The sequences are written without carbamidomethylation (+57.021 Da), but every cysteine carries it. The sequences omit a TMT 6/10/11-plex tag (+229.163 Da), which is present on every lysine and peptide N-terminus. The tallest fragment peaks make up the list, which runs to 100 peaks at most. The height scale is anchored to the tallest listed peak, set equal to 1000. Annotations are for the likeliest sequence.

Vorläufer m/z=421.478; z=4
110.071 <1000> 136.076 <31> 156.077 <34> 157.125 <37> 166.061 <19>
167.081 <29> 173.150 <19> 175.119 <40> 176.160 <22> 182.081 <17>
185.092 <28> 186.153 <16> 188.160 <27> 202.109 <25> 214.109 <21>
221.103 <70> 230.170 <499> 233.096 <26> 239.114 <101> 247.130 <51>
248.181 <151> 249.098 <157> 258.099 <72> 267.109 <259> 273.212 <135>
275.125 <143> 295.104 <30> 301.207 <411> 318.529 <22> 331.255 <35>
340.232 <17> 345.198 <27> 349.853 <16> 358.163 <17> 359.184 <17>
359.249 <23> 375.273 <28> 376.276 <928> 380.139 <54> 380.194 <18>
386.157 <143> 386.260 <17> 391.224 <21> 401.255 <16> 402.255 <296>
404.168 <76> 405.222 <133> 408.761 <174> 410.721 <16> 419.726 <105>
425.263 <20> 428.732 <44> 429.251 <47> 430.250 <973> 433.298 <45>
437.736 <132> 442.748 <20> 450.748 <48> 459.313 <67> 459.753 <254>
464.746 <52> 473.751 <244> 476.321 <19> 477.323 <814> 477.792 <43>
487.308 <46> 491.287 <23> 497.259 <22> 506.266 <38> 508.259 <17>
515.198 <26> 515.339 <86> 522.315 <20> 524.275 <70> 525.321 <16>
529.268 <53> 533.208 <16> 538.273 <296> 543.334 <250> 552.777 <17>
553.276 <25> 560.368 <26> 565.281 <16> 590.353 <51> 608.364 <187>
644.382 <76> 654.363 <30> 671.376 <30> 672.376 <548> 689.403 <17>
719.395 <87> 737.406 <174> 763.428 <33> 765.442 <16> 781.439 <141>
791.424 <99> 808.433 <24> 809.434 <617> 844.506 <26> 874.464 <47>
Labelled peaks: y1 +K = 376.276, y2 +T = 477.323, y3 +M = 608.364, y4 +E = 737.406, y5 +H = 874.464, y5(2+) = 437.736, y6(2+) +H = 506.266, b1 +A = 301.207, b2 +E = 430.250, b3 +I = 543.334, b4 +E = 672.376, b5 +H = 809.434, b5(2+) = 405.222, b6(2+) +H = 473.751, b7(2+) +E = 538.273, b7(3+) = 359.184, y1-NH3 = 359.249, y2-H2O = 459.313, y3-H2O = 590.353, y4-H2O = 719.395, y5-H2O(2+) = 428.732, y6-H2O(2+) = 497.259, b3-H2O = 525.321, b4-H2O = 654.363, b5-H2O = 791.424, b6-H2O(2+) = 464.746, b7-H2O(2+) = 529.268, a1 = 273.212, a2 = 402.255, a3 = 515.339, a4 = 644.382, a5 = 781.439, int MT = 233.096, int EH-CO = 239.114, int HH-CO = 247.130, int EH-H2O = 249.098, int EH = 267.109, int HH = 275.125, int IEH = 380.194, int EHH-H2O = 386.157, int EHH = 404.168, int EHHE = 533.208, immonium H = 110.071, cleaved tag = 230.170
Peptide call: AEIEHHEMTK, 0.99
Chemical formula: C67[13C]8H121N17[15N]2O22S; Theoretical neutral mass: 1681.8863 Da; Intensity explained: 81%; Cleavages seen: 9 of 9; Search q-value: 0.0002; Protein: Protein polybromo-1 (Pbrm1, Q8BSQ9); Location: 285-294; Organism: Mus musculus; Neutral mass: 1681.883 Da; Order taken from the database: none

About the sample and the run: The study's record names Homo sapiens and Mus musculus. Recorded for this sample: method: TMT isobaric labelling, high pH reversed-phase fractionation, nanoLC-MS/MS DDA; fraction: fraction 7. The enzyme used for digestion was trypsin. Fragmentation method: HCD.